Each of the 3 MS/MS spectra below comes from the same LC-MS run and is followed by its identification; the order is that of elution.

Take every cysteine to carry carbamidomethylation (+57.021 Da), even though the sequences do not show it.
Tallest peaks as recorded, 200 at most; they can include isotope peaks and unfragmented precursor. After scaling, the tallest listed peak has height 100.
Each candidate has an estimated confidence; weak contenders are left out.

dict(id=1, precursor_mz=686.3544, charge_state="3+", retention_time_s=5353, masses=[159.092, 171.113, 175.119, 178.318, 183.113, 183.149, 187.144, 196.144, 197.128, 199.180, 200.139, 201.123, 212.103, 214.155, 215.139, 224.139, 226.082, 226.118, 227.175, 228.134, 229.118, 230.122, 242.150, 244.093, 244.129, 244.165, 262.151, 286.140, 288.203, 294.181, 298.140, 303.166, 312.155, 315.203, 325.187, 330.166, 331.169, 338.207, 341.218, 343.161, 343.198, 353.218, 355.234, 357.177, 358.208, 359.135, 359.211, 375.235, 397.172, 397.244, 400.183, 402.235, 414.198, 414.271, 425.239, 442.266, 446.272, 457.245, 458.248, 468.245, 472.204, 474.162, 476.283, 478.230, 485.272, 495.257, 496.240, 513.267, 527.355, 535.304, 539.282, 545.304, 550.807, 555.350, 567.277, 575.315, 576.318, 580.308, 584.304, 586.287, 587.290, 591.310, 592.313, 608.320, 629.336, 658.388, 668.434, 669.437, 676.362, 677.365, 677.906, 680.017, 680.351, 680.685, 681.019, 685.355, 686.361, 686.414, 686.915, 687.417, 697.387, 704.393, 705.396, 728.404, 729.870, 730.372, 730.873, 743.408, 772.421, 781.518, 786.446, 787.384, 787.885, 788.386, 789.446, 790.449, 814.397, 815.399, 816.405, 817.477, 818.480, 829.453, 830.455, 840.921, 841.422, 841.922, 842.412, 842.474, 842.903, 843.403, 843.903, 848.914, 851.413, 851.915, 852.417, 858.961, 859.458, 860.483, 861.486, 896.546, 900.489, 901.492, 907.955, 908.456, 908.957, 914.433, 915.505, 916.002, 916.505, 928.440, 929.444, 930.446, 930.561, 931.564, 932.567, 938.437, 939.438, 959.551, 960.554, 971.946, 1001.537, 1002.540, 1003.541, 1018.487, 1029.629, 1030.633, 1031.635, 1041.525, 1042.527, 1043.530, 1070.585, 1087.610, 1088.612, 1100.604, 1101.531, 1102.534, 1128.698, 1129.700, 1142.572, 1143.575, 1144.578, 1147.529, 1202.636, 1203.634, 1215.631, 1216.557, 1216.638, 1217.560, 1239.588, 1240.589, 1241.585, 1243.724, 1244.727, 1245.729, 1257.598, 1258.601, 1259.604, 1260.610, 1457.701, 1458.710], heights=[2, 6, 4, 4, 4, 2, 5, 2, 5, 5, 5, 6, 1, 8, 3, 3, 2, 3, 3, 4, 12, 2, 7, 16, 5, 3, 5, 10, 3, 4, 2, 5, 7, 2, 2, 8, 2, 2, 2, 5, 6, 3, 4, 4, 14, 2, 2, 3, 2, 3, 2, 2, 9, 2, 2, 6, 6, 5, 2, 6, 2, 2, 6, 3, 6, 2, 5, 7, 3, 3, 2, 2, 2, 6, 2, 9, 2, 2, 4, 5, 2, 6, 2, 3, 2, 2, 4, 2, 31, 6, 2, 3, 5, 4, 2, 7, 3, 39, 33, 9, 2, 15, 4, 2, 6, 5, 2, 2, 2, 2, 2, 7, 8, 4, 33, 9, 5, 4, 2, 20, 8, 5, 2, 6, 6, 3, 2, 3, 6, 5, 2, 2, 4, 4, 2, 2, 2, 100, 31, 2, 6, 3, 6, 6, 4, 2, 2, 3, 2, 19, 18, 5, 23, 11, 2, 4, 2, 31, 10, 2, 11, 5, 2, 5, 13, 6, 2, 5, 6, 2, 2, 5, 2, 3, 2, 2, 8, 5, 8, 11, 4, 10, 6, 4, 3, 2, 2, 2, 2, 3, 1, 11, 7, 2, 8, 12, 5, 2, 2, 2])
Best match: QLLQDGWDVTATVRDPNK at M+1
Assignment confidence: 99%
Peaks accounted for:
mz,ion
358.208,y_3 +PNK
629.336,y_5 +RD
728.404,y_6 +V
829.453,y_7 +T
900.489,y_8 +A
1001.537,y_9 +T
1100.604,y_10 +V
550.807,y_10++
1215.631,y_11 +D
608.320,y_11++
729.870,y_13++ +GW
787.384,y_14++ +D
851.413,y_15++ +Q
907.955,y_16++ +L
242.150,b_2 +QL
355.234,b_3 +L
244.129,y_2-NH3
842.412,y_15-H2O++
842.903,y_15-NH3++
224.139,b_2-H2O
338.207,b_3-NH3
580.308,b_5-H2O
938.437,b_8-H2O
840.921,b_15-H2O++
214.155,a_2
680.017,p-H2O+++
680.351,p-NH3+++
159.092,immonium W
359.211,y_3 iso1
680.685,p-NH3+++ iso1
681.019,p-NH3+++ iso2
730.372,y_13++ iso1
730.873,y_13++ iso2
787.885,y_14++ iso1
788.386,y_14++ iso2
830.455,y_7 iso1
841.422,b_15-H2O++ iso1
841.922,b_15-H2O++ iso2
843.403,y_15-NH3++ iso1
843.903,y_15-NH3++ iso2
851.915,y_15++ iso1
852.417,y_15++ iso2
901.492,y_8 iso1
908.456,y_16++ iso1
908.957,y_16++ iso2
939.438,b_8-H2O iso1
1002.540,y_9 iso1
1003.541,y_9 iso2
1216.638,y_11 iso1

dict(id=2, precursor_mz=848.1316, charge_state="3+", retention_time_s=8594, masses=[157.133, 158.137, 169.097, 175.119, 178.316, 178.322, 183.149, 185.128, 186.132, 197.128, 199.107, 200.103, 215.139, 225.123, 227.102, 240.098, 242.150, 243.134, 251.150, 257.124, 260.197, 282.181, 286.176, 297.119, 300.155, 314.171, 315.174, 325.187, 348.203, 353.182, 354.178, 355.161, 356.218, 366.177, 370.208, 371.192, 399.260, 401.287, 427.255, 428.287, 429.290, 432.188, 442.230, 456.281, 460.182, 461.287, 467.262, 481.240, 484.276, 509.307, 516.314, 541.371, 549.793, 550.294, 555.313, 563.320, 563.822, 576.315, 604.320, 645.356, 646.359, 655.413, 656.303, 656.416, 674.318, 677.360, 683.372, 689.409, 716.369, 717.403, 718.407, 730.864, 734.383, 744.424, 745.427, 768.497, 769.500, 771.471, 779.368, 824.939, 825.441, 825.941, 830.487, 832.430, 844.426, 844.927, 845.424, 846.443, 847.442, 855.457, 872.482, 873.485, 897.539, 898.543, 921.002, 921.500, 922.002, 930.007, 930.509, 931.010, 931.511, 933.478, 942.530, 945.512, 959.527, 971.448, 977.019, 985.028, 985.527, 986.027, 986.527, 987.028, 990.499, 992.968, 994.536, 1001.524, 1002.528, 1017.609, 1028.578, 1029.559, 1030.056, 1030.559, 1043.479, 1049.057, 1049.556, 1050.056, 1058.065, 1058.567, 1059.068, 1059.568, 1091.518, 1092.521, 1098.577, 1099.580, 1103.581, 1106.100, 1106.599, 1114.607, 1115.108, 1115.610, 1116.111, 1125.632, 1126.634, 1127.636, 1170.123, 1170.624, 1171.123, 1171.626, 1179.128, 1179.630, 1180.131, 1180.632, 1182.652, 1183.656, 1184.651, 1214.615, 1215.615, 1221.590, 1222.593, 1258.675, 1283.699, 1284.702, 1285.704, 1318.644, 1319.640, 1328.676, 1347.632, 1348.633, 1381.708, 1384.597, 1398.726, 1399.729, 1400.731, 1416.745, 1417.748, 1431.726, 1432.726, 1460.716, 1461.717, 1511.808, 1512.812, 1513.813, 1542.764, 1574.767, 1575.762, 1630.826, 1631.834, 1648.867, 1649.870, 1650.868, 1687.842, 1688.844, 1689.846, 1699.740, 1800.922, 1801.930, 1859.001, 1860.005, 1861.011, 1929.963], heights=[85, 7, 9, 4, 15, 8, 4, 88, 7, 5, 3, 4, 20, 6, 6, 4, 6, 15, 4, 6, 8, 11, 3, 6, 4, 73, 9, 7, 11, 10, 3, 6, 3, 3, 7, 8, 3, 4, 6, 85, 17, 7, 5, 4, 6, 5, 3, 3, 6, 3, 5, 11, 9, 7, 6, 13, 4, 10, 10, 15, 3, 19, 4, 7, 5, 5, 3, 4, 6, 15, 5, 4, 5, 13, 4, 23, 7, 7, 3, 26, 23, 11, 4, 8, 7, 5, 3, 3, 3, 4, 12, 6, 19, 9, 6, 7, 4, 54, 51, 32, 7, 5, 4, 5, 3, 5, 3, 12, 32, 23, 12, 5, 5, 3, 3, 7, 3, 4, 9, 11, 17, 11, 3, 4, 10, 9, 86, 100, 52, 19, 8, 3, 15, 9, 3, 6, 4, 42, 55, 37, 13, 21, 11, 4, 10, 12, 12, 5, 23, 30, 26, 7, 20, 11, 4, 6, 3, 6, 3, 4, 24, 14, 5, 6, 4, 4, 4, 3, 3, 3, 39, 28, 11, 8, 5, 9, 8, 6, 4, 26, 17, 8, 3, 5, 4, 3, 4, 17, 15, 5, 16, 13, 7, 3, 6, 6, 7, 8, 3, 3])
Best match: ALELGAQPIHIDTGPMELNLPAIK at M+1
Assignment confidence: 99%
Peaks accounted for:
mz,ion
260.197,y_2 +IK
428.287,y_4 +PA
541.371,y_5 +L
655.413,y_6 +N
768.497,y_7 +L
897.539,y_8 +E
1028.578,y_9 +M
1125.632,y_10 +P
563.320,y_10++
1182.652,y_11 +G
1283.699,y_12 +T
1398.726,y_13 +D
1511.808,y_14 +I
1648.867,y_15 +H
824.939,y_15++
1859.001,y_17 +PI
930.007,y_17++
1029.559,y_19++ +AQ
1058.065,y_20++ +G
1114.607,y_21++ +L
1179.128,y_22++ +E
185.128,b_2 +AL
314.171,b_3 +E
427.255,b_4 +L
484.276,b_5 +G
555.313,b_6 +A
683.372,b_7 +Q
1258.675,b_12
1416.745,b_14 +TG
1381.708,y_13-NH3
1631.834,y_15-NH3
872.482,y_16-H2O++
921.002,y_17-H2O++
985.028,y_18-H2O++
985.527,y_18-NH3++
1049.057,y_20-H2O++
1049.556,y_20-NH3++
1106.100,y_21-NH3++
1170.123,y_22-H2O++
157.133,a_2
286.176,a_3
399.260,a_4
456.281,a_5
169.097,internal PA
200.103,internal AQ
215.139,internal LE-CO
225.123,internal LE-H2O
242.150,internal LGA
243.134,internal LE
251.150,internal IH
257.124,internal GAQ
282.181,internal LPA
300.155,internal ELG
325.187,internal NLP
348.203,internal PIH
354.178,internal GAQP
356.218,internal LEL
366.177,internal HID
370.208,internal LGAQ
371.192,internal ELGA
461.287,internal PIHI
576.315,internal PIHID
677.360,internal PIHIDT
158.137,a_2 iso1
186.132,b_2 iso1
315.174,b_3 iso1
429.290,y_4 iso1
563.822,y_10++ iso1
656.416,y_6 iso1
769.500,y_7 iso1
825.441,y_15++ iso1
825.941,y_15++ iso2
898.543,y_8 iso1
921.500,y_17-H2O++ iso1
922.002,y_17-H2O++ iso2
930.509,y_17++ iso1
931.010,y_17++ iso2
931.511,y_17++ iso3
986.027,y_18-NH3++ iso1
986.527,y_18-NH3++ iso2
987.028,y_18-NH3++ iso3
1030.056,y_19++ iso1
1030.559,y_19++ iso2
1050.056,y_20-NH3++ iso1
1058.567,y_20++ iso1
1059.068,y_20++ iso2
1059.568,y_20++ iso3
1106.599,y_21-NH3++ iso1
1115.108,y_21++ iso1
1115.610,y_21++ iso2
1116.111,y_21++ iso3
1126.634,y_10 iso1
1127.636,y_10 iso2
1170.624,y_22-H2O++ iso1
1171.123,y_22-H2O++ iso2
1171.626,y_22-H2O++ iso3
1179.630,y_22++ iso1
1180.131,y_22++ iso2
1180.632,y_22++ iso3
1183.656,y_11 iso1
1184.651,y_11 iso2
1284.702,y_12 iso1
1285.704,y_12 iso2
1399.729,y_13 iso1
1400.731,y_13 iso2
1417.748,b_14 iso1
1512.812,y_14 iso1
1513.813,y_14 iso2
1649.870,y_15 iso1
1650.868,y_15 iso2
1860.005,y_17 iso1
1861.011,y_17 iso2

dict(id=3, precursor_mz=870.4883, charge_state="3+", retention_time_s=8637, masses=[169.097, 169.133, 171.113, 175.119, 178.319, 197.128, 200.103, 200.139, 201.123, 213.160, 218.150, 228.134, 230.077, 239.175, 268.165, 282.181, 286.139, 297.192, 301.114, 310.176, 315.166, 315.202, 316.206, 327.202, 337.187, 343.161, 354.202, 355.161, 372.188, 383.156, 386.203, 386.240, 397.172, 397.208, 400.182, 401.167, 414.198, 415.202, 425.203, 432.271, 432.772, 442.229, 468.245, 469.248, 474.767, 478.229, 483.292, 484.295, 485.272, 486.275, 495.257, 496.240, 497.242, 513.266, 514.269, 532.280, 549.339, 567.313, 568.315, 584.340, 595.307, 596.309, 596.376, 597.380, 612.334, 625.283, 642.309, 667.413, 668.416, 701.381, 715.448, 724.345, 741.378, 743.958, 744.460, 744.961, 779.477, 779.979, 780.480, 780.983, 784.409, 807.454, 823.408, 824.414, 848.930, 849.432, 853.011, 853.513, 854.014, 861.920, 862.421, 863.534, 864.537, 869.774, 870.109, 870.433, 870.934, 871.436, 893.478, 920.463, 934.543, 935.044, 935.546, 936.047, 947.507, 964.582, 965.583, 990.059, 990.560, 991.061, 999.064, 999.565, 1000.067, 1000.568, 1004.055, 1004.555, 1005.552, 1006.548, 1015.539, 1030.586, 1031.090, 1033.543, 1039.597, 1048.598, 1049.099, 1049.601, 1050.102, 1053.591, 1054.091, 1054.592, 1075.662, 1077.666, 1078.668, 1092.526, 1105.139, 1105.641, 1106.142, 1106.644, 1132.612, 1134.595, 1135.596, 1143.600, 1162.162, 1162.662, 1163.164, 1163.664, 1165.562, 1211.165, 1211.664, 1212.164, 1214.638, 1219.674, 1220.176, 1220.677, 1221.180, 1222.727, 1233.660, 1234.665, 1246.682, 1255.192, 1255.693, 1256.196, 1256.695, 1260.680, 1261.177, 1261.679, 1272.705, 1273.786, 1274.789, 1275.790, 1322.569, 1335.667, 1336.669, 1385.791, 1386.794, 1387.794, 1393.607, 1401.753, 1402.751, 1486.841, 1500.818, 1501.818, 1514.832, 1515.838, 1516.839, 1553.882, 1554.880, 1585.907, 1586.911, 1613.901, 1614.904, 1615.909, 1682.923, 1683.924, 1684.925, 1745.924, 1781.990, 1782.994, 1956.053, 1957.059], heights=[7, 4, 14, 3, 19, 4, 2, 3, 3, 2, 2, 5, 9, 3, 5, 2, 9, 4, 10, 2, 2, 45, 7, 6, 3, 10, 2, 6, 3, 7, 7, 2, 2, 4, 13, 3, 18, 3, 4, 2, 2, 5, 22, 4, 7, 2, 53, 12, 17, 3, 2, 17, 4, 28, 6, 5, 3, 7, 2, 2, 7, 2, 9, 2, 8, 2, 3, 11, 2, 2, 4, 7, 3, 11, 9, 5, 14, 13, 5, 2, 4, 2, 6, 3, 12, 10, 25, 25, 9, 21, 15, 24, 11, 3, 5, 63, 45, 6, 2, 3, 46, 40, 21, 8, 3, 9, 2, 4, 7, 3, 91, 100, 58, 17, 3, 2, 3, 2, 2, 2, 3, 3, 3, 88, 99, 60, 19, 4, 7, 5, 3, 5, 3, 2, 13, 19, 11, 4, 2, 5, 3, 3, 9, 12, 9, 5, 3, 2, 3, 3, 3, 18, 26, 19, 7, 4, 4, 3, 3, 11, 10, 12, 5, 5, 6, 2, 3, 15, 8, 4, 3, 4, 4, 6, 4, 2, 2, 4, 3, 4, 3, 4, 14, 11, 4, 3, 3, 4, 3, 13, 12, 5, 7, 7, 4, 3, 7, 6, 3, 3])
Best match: VADNLVEYFAGRPVLTPVALPAPAK at M+1
Assignment confidence: 99%
Peaks accounted for:
mz,ion
218.150,y_2 +AK
315.202,y_3 +P
386.240,y_4 +A
483.292,y_5 +P
596.376,y_6 +L
667.413,y_7 +A
863.534,y_9 +PV
432.271,y_9++
964.582,y_10 +T
1077.666,y_11 +L
1273.786,y_13 +PV
715.448,y_14++ +R
743.958,y_15++ +G
779.477,y_16++ +A
853.011,y_17++ +F
934.543,y_18++ +Y
999.064,y_19++ +E
1048.598,y_20++ +V
1105.139,y_21++ +L
1162.162,y_22++ +N
1219.674,y_23++ +D
1255.192,y_24++ +A
171.113,b_2 +VA
286.139,b_3 +D
400.182,b_4 +N
513.266,b_5 +L
612.334,b_6 +V
741.378,b_7 +E
1335.667,b_12
1745.924,b_16
200.139,y_2-H2O
201.123,y_2-NH3
297.192,y_3-H2O
990.059,y_19-H2O++
990.560,y_19-NH3++
1039.597,y_20-H2O++
1211.165,y_23-NH3++
1246.682,y_24-NH3++
383.156,b_4-NH3
495.257,b_5-H2O
496.240,b_5-NH3
595.307,b_6-NH3
724.345,b_7-NH3
372.188,a_4
485.272,a_5
584.340,a_6
169.097,internal PA
169.133,internal PV-CO
197.128,internal PV
213.160,internal LV
228.134,internal NL
230.077,internal DN
268.165,internal PVA
282.181,internal ALP
301.114,internal ADN
327.202,internal NLV
337.187,internal PAPA
343.161,internal DNL
414.198,internal ADNL
442.229,internal DNLV
549.339,internal PVALPA
316.206,y_3 iso1
415.202,internal ADNL iso1
432.772,y_9++ iso1
484.295,y_5 iso1
486.275,a_5 iso1
497.242,b_5-NH3 iso1
514.269,b_5 iso1
596.309,b_6-NH3 iso1
597.380,y_6 iso1
668.416,y_7 iso1
744.460,y_15++ iso1
744.961,y_15++ iso2
779.979,y_16++ iso1
780.480,y_16++ iso2
780.983,y_16++ iso3
853.513,y_17++ iso1
854.014,y_17++ iso2
864.537,y_9 iso1
935.044,y_18++ iso1
935.546,y_18++ iso2
936.047,y_18++ iso3
965.583,y_10 iso1
991.061,y_19-NH3++ iso1
999.565,y_19++ iso1
1000.067,y_19++ iso2
1000.568,y_19++ iso3
1049.099,y_20++ iso1
1049.601,y_20++ iso2
1050.102,y_20++ iso3
1078.668,y_11 iso1
1105.641,y_21++ iso1
1106.142,y_21++ iso2
1106.644,y_21++ iso3
1162.662,y_22++ iso1
1163.164,y_22++ iso2
1163.664,y_22++ iso3
1211.664,y_23-NH3++ iso1
1212.164,y_23-NH3++ iso2
1220.176,y_23++ iso1
1220.677,y_23++ iso2
1221.180,y_23++ iso3
1255.693,y_24++ iso1
1256.196,y_24++ iso2
1256.695,y_24++ iso3
1274.789,y_13 iso1
1275.790,y_13 iso2
1336.669,b_12 iso1

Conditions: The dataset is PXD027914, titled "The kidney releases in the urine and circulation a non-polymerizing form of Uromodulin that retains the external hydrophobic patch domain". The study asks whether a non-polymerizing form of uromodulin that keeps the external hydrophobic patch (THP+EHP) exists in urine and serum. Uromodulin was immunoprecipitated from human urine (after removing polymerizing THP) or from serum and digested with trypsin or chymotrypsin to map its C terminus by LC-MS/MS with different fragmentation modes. Recorded for this sample: organism: Homo sapiens; method: Orbitrap Fusion Lumos, trypsin digest, EThcD. Proteolysis was carried out with trypsin. MS/MS fragmentation: HCD.